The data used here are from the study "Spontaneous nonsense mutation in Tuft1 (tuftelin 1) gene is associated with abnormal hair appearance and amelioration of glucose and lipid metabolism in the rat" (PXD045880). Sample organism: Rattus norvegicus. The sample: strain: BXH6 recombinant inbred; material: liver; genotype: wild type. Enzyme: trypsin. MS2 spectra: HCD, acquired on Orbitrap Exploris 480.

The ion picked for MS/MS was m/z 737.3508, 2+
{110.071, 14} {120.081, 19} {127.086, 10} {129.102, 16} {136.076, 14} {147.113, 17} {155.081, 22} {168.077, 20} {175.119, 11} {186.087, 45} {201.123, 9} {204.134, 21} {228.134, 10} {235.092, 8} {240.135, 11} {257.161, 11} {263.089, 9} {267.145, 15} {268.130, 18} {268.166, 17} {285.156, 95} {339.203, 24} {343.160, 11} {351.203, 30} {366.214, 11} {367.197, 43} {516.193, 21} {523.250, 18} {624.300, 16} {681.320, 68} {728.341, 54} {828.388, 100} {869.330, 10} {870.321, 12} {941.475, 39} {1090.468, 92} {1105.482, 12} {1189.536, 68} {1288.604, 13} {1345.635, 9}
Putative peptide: QGVVC[Methylthio]IFGTGDFGK
Assignment confidence: 99%
Chemical formula: C65H100N16O19S2
Mass error: +5.3 ppm
Bonds covered: 12 of 13
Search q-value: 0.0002
Source protein: Metalloreductase STEAP4 (Steap4, Q4V8K1)
Neutral mass: 1472.687 Da
Peak identities:
147.113 y1
204.134 y2
351.203 y3
523.250 y5
624.300 y6
681.320 y7
828.388 y8
941.475 y9
1090.468 y10
1189.536 y11
1288.604 y12
1345.635 y13
186.087 b2
285.156 b3
129.102 y1-18
168.077 b2-18
267.145 b3-18
268.130 b3-17
366.214 b4-18
367.197 b4-17
516.193 b5-17
1105.482 b11-18
257.161 a3
728.341 precursor-18^2+
235.092 int. C[Methylthio]I-28
263.089 int. C[Methylthio]I
120.081 imm(F)